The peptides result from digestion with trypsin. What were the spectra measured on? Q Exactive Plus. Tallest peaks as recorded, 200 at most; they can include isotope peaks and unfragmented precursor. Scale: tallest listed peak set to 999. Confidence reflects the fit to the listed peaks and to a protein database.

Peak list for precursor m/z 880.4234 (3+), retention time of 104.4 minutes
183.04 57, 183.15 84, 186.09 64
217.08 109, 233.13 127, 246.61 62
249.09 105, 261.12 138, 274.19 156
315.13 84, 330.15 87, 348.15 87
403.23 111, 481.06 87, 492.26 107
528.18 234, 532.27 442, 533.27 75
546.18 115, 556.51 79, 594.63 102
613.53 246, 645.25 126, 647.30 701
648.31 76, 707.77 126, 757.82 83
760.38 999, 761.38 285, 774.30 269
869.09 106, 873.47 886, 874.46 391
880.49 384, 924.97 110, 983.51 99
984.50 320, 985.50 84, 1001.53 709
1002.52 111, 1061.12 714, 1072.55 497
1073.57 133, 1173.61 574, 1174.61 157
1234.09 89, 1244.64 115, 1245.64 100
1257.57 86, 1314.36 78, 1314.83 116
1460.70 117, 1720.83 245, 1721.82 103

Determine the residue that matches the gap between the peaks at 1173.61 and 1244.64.
The residue matching the gap of 71.03 is alanine (A), residue mass 71.04.

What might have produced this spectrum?
QGETM[Oxidation]VEKPYSEATAQLIDEEVR - firm

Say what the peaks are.
mz,ion
186.09,b2
217.08,int SE
233.13,int PY-CO
249.09,int TM[Oxidation]
261.12,int PY
274.19,y2
315.13,b3
330.15,int TM[Oxidation]V-H2O
348.15,int TM[Oxidation]V
403.23,y3
492.26,y8-H2O^2
532.27,y4
533.27,y4 isotope
546.18,b5-NH3
645.25,b6-NH3
647.30,y5
760.38,y6
761.38,y6 isotope
774.30,b7-NH3
873.47,y7
924.97,y16^2
983.51,y8-H2O
984.50,y8-NH3
985.50,y8-NH3 isotope
1001.53,y8
1002.52,y8 isotope
1072.55,y9
1173.61,y10
1174.61,y10 isotope
1244.64,y11
1245.64,y11 isotope
1460.70,y13
1720.83,y15

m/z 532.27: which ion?
m/z 532.27 is assigned as y4, that is, the last 4 residues (EEVR), charge 1+.